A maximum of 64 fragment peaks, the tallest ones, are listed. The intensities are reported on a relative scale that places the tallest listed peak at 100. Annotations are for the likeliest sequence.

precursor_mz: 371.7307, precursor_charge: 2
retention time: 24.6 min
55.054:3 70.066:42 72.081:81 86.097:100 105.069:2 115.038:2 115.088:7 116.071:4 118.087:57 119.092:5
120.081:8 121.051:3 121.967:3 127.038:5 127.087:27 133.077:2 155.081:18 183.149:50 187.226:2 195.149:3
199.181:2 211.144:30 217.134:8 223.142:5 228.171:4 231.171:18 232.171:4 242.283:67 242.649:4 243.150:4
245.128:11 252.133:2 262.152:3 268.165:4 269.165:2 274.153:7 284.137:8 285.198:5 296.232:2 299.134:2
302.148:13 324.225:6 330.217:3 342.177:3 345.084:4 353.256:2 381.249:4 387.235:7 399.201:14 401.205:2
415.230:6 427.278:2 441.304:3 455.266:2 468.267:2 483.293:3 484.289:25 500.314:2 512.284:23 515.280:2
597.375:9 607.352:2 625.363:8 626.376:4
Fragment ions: {"118.087": "y1 +V", "231.171": "y2 +L", "441.304": "y4 +PI", "155.081": "b2 +GP", "302.148": "b3 +F", "399.201": "b4 +P", "512.284": "b5 +I", "625.363": "b6 +L", "284.137": "b3-18", "607.352": "b6-18", "127.087": "a2", "274.153": "a3", "484.289": "a5", "597.375": "a6", "183.149": "int(PI-28)", "211.144": "int(PI)", "217.134": "int(PF-28)", "245.128": "int(PF)", "324.225": "int(PIL)", "342.177": "int(PFP)", "455.266": "int(PFPI)", "70.066": "imm. P", "72.081": "imm. V", "86.097": "imm. L/I", "120.081": "imm. F"}
Assignment: GPFPILV
Certainty: 0.45
Not ruled out: GPFPIIV - 0.45
Precursor neutral mass: 741.447 Da

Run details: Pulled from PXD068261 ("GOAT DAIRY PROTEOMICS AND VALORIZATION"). The sample material stems from Capra hircus. Protein cleavage by trypsin.